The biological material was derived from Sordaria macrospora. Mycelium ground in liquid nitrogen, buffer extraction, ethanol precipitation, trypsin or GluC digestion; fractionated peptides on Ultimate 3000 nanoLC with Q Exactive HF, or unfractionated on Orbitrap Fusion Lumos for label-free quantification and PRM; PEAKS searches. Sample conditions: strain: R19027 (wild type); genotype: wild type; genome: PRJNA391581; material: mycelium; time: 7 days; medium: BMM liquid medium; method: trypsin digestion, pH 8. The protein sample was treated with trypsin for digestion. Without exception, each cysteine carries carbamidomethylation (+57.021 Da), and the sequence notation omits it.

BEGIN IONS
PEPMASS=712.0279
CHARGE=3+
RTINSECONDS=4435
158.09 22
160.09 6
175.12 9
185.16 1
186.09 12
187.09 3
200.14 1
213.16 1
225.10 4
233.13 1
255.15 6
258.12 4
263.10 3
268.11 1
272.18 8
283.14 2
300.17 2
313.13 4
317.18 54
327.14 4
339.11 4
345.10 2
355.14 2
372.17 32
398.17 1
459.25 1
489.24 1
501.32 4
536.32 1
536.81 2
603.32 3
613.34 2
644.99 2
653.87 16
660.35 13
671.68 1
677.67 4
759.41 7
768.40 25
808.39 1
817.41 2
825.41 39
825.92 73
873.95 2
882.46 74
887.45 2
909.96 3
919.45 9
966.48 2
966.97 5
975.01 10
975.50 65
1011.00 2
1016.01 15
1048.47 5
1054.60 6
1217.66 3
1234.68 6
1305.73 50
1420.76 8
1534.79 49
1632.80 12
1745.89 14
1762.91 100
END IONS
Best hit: NAWLDNDAYTQLVEAVRR [99%]
Modified residues: none
Chemical formula: C93H144N28O30
Mass error: +0.7 ppm
Share of listed intensity explained: 57%
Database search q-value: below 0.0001
From protein: Uncharacterized protein (SMACR_06077, A0A8S8ZRW3)
Identified fragments: 158.09 is a(2); 175.12 is y(1); 185.16 is LV-CO internal; 186.09 is b(2); 213.16 is LV internal; 258.12 is AW internal; 272.18 is WL-CO internal; 300.17 is WL internal; 345.10 is DND internal; 355.14 is b(3)-NH3; 372.17 is b(3); 501.32 is y(4); 536.32 is y(9)²⁺; 613.34 is y(5)-NH3; 825.41 is y(14)²⁺; 825.92 is y(14)²⁺ 13C; 966.48 is y(16)-NH3²⁺; 975.01 is y(16)²⁺; 1054.60 is y(9)-NH3; 1217.66 is y(10)-NH3; 1234.68 is y(10); 1305.73 is y(11); 1420.76 is y(12); 1534.79 is y(13); 1632.80 is y(14)-NH3; 1745.89 is y(15)-NH3; 1762.91 is y(15)